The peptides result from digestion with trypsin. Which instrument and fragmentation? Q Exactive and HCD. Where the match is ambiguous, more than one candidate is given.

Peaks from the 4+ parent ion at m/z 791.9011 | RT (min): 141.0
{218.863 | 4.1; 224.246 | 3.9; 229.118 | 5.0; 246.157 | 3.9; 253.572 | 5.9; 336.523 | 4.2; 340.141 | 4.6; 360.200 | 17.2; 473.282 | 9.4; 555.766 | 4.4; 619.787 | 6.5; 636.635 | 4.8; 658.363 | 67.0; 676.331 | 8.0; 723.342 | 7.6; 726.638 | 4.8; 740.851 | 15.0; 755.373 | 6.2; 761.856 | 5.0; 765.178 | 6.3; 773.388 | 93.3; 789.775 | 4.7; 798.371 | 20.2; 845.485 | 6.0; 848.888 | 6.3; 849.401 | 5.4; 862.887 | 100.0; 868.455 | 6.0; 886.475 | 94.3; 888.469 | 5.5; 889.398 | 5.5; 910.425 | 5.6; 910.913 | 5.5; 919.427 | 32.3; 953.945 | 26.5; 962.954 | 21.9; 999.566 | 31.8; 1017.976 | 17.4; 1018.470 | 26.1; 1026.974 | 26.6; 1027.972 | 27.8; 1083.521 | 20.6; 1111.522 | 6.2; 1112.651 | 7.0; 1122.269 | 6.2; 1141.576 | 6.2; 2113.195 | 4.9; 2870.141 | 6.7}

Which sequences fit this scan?
MAHAFNTTVHQLEDELSQLILDGQINAR
How sure: firm

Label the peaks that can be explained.
| m/z | ion |
|---|---|
| 246.157 | y2 |
| 360.200 | y3 |
| 473.282 | y4 |
| 658.363 | y6 |
| 773.388 | y7 |
| 886.475 | y8 |
| 999.566 | y9 |
| 1112.651 | y10 |
| 340.141 | b3 |
| 555.766 | b10++ |
| 619.787 | b11++ |
| 676.331 | b12++ |
| 740.851 | b13++ |
| 798.371 | b14++ |
| 862.887 | b15++ |
| 919.427 | b16++ |
| 962.954 | b17++ |
| 1026.974 | b18++ |
| 1083.521 | b19++ |
| 755.373 | y7-H2O |
| 868.455 | y8-H2O |
| 910.425 | b16-H2O++ |
| 910.913 | b16-NH3++ |
| 953.945 | b17-H2O++ |
| 1017.976 | b18-H2O++ |
| 1018.470 | b18-NH3++ |
| 229.118 | internal LD |

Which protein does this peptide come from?
PCI domain-containing protein (NEMVEDRAFT_v1g189928, A7SHI2), residues 372 to 399.